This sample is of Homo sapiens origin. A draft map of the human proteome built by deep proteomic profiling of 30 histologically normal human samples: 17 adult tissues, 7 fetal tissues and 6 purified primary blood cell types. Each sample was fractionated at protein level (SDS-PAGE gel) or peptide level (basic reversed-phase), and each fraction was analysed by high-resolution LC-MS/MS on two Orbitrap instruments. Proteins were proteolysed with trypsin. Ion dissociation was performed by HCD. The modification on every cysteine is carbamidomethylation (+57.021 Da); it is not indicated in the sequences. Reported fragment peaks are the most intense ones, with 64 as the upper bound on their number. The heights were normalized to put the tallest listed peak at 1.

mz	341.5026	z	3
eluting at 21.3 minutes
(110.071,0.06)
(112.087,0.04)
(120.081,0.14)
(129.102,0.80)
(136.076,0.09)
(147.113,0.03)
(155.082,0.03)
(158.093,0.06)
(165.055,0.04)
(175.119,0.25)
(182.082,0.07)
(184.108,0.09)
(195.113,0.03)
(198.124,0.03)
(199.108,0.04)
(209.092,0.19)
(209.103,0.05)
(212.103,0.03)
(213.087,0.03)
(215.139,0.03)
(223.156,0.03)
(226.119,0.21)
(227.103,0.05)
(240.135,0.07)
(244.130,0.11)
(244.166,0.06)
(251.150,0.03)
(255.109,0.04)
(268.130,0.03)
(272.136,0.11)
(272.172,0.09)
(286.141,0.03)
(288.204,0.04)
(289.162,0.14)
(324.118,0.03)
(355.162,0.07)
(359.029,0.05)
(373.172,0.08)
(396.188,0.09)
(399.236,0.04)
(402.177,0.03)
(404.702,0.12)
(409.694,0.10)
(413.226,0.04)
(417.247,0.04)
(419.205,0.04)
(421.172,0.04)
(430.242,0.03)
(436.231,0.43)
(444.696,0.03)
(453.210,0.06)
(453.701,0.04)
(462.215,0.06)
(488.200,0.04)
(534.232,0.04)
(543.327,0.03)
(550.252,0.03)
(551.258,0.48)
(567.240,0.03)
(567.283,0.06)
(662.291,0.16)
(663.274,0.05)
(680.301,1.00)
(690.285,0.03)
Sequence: VDKEDFNR (70%) / VDKQ[Deamidated]DFNR (20%)
Another sequence also explains some of the peaks.
Observed mass: 1021.486 Da
Explained peaks for the first candidate: 112.087 is Imm-R-NH3, 120.081 is Imm-F, 158.093 is y1-NH3, 175.119 is y1, 244.130 is internal-DK, 272.136 is y2-NH3, 289.162 is y2, 355.162 is internal-DKE-H2O, 373.172 is internal-DKE, 396.188 is y6-NH3(2+), 404.702 is y6(2+), 419.205 is y3-NH3, 436.231 is y3, 453.210 is y7-H2O(2+), 453.701 is y7-NH3(2+), 462.215 is y7(2+), 488.200 is internal-DKED, 534.232 is y4-NH3, 551.258 is y4, 662.291 is y5-H2O, 663.274 is y5-NH3, 680.301 is y5